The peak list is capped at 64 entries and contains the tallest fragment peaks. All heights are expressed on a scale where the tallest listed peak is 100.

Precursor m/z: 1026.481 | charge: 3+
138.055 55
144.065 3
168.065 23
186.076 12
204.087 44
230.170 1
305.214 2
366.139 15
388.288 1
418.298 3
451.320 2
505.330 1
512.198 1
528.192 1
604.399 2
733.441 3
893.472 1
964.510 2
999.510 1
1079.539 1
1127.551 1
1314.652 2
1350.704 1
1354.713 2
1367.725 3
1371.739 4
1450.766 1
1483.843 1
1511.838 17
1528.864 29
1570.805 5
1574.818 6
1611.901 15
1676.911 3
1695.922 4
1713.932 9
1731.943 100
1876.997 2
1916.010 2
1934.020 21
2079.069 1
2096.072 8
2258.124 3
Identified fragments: 138.055 -> oxonium HexNAc fragment | 144.065 -> oxonium HexNAc fragment | 168.065 -> oxonium HexNAc-2H2O | 186.076 -> oxonium HexNAc-H2O | 204.087 -> oxonium HexNAc | 305.214 -> intact tag | 366.139 -> oxonium HexHexNAc | 418.298 -> b1 | 451.320 -> y1 | 505.330 -> b2 | 528.192 -> oxonium Hex2HexNAc | 604.399 -> b3 | 733.441 -> b4 | 893.472 -> b5 | 964.510 -> b6 | 1528.864 -> Y0 | 1731.943 -> Y1
Match: [TMTpro]-LSVEC[Carbamidomethyl]ANK[TMTpro] with an N-glycan of about 1549 Da, composition not settled
Chance of being right: 90%
Next best: -

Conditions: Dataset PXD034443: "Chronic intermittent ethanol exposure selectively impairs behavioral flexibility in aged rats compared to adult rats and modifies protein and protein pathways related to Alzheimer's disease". The sample under study is from Rattus norvegicus. Experimental condition: material: hippocampus; time: aged (70 weeks old at start); tmt mix: ethanol gavage and water gavage rats; fraction: 3. Enzyme used for proteolysis: trypsin. Run on Q Exactive HF.